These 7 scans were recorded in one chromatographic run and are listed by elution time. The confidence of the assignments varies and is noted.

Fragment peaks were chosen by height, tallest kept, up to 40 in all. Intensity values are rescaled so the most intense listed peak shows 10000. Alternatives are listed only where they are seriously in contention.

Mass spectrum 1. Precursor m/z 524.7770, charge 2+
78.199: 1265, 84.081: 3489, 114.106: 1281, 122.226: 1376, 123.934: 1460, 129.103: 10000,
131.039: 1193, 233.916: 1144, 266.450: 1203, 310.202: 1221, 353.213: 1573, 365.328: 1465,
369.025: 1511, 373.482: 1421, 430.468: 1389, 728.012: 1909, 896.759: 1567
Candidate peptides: no confident match

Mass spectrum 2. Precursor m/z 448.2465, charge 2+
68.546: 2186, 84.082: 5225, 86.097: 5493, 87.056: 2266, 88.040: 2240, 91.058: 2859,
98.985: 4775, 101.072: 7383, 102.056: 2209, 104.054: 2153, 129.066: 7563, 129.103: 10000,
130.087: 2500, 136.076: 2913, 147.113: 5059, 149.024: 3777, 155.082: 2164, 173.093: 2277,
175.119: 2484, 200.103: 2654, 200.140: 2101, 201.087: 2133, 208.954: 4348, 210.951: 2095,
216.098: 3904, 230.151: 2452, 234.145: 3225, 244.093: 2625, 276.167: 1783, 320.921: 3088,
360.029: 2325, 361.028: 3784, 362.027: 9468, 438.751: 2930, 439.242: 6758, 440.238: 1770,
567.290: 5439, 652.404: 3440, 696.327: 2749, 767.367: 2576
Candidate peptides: no confident match

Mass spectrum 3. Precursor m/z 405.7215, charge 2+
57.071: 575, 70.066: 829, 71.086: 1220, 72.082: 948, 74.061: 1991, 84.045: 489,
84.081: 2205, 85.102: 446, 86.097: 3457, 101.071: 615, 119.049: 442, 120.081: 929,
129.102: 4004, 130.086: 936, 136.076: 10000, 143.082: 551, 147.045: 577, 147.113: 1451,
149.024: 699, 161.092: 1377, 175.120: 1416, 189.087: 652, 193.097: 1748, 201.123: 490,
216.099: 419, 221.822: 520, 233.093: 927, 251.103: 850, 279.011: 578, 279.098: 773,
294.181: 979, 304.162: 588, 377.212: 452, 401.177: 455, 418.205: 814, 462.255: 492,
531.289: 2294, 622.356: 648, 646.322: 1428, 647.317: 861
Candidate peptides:
1. TSSQLFK (unlikely)
Fragment assignments:
74.06: a1+
84.05: imm. Q-NH3
84.08: imm. K-NH3
86.10: imm. L/I
101.07: imm. Q
120.08: imm. F
129.10: y1-H2O+
130.09: y1-NH3+
147.11: y1+
161.09: a2+
189.09: b2+
294.18: y2+
622.36: y5+
646.32: b6-H2O+

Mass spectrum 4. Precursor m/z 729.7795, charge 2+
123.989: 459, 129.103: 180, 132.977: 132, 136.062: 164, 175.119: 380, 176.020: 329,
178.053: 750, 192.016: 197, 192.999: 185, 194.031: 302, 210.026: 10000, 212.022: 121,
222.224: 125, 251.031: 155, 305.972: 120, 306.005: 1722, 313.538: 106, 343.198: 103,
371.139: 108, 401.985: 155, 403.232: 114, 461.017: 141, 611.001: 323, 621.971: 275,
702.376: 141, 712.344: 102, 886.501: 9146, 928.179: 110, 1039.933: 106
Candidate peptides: no reliable match

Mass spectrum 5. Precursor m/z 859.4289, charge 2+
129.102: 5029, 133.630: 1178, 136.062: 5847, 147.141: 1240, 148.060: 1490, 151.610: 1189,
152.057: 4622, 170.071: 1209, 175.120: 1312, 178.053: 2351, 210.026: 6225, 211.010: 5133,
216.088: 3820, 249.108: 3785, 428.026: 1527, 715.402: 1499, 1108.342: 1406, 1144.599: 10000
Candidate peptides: not identified

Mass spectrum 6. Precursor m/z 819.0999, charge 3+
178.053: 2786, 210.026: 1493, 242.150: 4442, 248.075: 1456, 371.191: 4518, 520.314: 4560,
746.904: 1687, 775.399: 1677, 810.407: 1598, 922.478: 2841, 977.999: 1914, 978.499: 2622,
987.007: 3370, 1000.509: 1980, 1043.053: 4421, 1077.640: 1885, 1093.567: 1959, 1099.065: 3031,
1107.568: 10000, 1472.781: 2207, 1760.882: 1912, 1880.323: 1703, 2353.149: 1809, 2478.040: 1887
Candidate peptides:
1. LQELQEELANEKEKQAALQSR (possible)
Fragment assignments:
242.15: b2+
371.19: b3+
922.48: y16++
978.00: y17-NH3++
978.50: y17-NH3++ 13C
1043.05: y18++
1099.07: y19-NH3++
1107.57: y19++
1472.78: y13+

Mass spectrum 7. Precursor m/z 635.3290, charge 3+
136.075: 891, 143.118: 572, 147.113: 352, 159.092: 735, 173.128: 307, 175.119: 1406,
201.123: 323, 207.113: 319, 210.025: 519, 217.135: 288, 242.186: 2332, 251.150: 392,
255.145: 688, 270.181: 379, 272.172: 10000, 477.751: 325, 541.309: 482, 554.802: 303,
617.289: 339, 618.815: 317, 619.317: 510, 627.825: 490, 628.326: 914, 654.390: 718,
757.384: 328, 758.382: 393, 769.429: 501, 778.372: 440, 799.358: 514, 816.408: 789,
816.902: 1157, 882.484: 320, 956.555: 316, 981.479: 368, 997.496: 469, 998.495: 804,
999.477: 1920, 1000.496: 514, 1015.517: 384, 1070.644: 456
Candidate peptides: not identified

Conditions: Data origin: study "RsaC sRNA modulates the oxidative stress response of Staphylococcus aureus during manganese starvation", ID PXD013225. organism=Staphylococcus aureus. Cytoplasmic protein extracts from cells grown 6 h, trypsin digestion, label-free spectral count nanoLC-MS/MS (TripleTOF 5600 or Q Exactive), in triplicate. Protein cleavage by trypsin.